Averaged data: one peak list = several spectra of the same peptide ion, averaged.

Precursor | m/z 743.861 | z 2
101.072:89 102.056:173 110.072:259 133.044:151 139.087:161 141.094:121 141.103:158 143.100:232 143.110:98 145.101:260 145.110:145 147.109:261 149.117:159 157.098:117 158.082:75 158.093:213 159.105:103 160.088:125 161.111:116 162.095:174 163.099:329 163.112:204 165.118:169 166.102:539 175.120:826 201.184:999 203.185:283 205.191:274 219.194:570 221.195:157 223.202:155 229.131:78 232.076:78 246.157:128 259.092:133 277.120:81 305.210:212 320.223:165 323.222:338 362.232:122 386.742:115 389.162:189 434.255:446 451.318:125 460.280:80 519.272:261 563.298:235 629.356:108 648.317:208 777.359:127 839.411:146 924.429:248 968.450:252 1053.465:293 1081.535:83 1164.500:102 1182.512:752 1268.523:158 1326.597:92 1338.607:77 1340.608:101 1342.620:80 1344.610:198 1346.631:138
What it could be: {"[iTRAQ8plex]-EEFEEIC[Carbamidomethyl]AR": "99%"}
PTMs: an iTRAQ 8-plex tag on the N-terminus and carbamidomethylation on C7
Theoretical neutral mass: 1485.7076 Da
Intensity explained: 31%
Backbone bonds with an ion: 8 of 8
Organism: Escherichia coli
Order taken from the database: none
Peak assignments: 175.120 is y1, 434.255 is b1, 1053.465 is y8, 519.272 is y4, 968.450 is b5, 924.429 is y7, 563.298 is b2, 158.093 is y1-NH3, 305.210 is tag ion, 648.317 is y5, 389.162 is y3-NH3, 102.056 is E immonium, 133.044 is C(cam) immonium, 839.411 is b4, 246.157 is y2, 777.359 is y6, 1081.535 is b6, 229.131 is y2-NH3

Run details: Sample species: Escherichia coli. Ion dissociation was performed by HCD.